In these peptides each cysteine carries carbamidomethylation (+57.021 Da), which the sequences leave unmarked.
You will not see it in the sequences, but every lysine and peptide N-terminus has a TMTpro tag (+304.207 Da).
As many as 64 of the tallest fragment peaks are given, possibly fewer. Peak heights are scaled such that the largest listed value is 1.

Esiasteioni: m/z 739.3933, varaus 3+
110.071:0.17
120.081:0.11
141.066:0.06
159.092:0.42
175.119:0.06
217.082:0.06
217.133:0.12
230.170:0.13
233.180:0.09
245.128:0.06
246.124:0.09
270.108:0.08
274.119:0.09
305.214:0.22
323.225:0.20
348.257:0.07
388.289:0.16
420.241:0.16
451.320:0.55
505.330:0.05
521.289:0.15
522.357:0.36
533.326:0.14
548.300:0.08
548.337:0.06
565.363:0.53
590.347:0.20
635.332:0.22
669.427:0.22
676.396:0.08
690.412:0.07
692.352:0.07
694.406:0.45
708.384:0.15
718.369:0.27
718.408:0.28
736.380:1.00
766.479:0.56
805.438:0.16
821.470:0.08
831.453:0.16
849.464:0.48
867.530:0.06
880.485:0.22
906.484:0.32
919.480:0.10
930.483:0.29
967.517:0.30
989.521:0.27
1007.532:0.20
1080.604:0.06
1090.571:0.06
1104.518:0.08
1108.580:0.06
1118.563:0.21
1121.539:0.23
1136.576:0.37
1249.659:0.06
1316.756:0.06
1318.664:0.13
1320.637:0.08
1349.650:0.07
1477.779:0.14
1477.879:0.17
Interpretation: DLGQSNSDLDTPFAK
Confidence: 99%
Formula: C84[13C]14H156N20[15N]4O33
Calculated monoisotopic mass: 2215.1618 Da
Intensity explained: 30%
Protein match: PPFIA binding protein 1 (Ppfibp1, A0A8I6ATF2)
Protein positions: 644-658
Measured neutral mass: 2215.158 Da
Peak identities:
- y4, 766.479
- y1, 451.320
- y2, 522.357
- b4, 718.408
- b8, 1121.539
- whole tag, 305.214
- y3, 669.427
- b3, 590.347
- b5, 805.438
- b1, 420.241
- b2, 533.326
- F immonium, 120.081
- b6, 919.480
- b8-NH3, 1104.518
- b10, 1349.650
- a4, 690.412
- y5, 867.530
- a2, 505.330

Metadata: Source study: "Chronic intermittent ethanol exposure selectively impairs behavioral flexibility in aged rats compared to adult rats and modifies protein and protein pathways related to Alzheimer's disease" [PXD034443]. Taxonomy: Rattus norvegicus. Digestion of the proteins employed trypsin. Instrument: Q Exactive HF.